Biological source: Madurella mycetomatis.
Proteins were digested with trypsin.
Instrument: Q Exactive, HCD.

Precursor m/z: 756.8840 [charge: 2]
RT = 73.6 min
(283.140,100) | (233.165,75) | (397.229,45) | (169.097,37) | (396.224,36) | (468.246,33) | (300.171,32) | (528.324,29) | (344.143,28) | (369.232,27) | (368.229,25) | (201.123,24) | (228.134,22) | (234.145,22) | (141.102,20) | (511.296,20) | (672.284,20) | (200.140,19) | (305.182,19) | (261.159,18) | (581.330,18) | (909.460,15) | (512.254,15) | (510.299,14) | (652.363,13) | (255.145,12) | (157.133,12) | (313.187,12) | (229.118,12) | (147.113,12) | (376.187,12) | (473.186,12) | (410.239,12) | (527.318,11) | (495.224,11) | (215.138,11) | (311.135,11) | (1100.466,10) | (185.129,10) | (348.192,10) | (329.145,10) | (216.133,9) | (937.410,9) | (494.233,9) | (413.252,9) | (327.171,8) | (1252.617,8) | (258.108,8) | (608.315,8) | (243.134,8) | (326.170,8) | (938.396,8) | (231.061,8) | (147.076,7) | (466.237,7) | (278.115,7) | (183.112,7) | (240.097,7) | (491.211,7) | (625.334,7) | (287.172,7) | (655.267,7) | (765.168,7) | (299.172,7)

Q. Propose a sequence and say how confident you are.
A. FLDDLEQALYASK
Estimated confidence: very high

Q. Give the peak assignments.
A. 147.113: y1, 216.133: y2-H2O, 233.165: a2, 234.145: y2, 261.159: b2, 287.172: y3-H2O, 305.182: y3, 311.135: int EQA-H2O, 313.187: int QAL, 329.145: int EQA, 344.143: int LDD, 348.192: a3, 376.187: b3, 468.246: y4, 473.186: int DDLE, 491.211: b4, 581.330: y5, 652.363: y6, 909.460: y8, 1252.617: y11

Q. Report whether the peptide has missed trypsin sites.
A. Zero missed sites.

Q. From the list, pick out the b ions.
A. b2, b3 and b4.

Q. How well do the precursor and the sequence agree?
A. Calculated m/z 756.8827 implies an error of +1.8 ppm.